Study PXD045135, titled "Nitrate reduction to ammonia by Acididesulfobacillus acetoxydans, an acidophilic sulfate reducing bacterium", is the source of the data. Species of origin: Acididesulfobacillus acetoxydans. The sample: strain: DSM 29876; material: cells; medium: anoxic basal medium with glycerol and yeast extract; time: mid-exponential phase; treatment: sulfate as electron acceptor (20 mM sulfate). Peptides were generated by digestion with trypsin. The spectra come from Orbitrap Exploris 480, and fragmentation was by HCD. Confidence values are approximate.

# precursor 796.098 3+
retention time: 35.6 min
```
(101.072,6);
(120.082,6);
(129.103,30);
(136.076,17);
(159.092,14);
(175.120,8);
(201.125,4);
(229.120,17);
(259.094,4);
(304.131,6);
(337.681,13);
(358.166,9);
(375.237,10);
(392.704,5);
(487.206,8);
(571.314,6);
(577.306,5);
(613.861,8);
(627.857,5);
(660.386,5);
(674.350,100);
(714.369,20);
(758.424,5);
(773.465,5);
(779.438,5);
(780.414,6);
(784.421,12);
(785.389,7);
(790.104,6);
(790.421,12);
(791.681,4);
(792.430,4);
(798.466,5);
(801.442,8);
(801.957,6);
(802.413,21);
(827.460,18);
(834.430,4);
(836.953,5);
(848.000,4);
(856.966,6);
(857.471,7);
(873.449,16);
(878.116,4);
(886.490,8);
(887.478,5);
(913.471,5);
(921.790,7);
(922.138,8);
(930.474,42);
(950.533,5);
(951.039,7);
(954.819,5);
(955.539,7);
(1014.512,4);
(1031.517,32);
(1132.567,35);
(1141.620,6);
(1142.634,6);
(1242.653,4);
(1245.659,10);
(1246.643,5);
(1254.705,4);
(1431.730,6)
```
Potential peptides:
1. IDEEKVLKWLTTGAQPSDTVR (almost certain)
Calculated mass: 2385.2540 Da
Explained intensity: 74%
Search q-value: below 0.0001
From protein: Small ribosomal subunit protein bS16 (rpsP, A0A8S0Y430)
Residues: 51-71
Measured neutral mass: 2385.272 Da
Residues the ladder does not order: I1-D2, S17-D18, T19-V20
Ion assignments:
y(6)	674.350
y(9)	930.474
y(11)	1132.567
y(10)	1031.517
y(7)	802.413
b(6)	714.369
b(7)	827.460
b(2)	229.120
y(8)	873.449
imm(W)	159.092
y(6)²⁺	337.681
b(14)-NH3²⁺	784.421
precursor-NH3³⁺	790.421
y(12)	1245.659
y(3)	375.237
b(3)	358.166
y(16)²⁺	886.490
y(1)	175.120
b(4)	487.206
y(7)-NH3	785.389
y(17)²⁺ M+1	951.039
b(15)²⁺ M+1	857.471
b(8)	955.539
b(9)	1141.620
y(14)²⁺	780.414
b(9)²⁺	571.314
b(15)²⁺	856.966
y(13)	1431.730
imm(Q)	101.072
precursor-H2O³⁺	790.104
y(17)²⁺	950.533
y(7)-H2O²⁺	392.704
y(5)	577.306
y(15)²⁺	836.953
b(10)²⁺	627.857
a(2)	201.125
internal EE	259.094
b(10)	1254.705